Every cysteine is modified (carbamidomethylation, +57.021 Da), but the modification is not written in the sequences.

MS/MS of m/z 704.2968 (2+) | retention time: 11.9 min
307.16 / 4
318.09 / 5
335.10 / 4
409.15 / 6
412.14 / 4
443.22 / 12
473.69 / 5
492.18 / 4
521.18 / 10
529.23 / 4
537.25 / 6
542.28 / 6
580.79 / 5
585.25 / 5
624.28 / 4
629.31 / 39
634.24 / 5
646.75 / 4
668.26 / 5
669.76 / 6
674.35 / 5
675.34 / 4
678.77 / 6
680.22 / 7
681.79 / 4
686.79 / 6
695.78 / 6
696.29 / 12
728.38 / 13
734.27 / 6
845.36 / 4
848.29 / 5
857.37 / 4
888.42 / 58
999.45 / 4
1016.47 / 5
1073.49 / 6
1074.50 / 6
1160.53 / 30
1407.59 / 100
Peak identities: 443.22 -> y3+, 542.28 -> y4+, 629.31 -> y5+, 728.38 -> y6+, 888.42 -> y7+, 1016.47 -> y8+, 1073.49 -> y9+, 537.25 -> y9++, 1160.53 -> y10+, 624.28 -> y11++, 335.10 -> b3+, 680.22 -> b6+, 999.45 -> y8-NH3+, 848.29 -> b8-H2O+, 695.78 -> prec-NH3++, 1407.59 -> prec+, 1074.50 -> y9+ isotope
First choice: CSSGQCVSVHMR [very strong, 99%]
Modifications: only the fixed ones | Formula: C53H90N20O19S3 | Precursor error: -4.5 ppm | Cleavages seen: 9 of 11 | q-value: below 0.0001 | Residues the ladder does not order: H10-R12

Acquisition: Protease: trypsin. The peptides were measured on timsTOF Pro.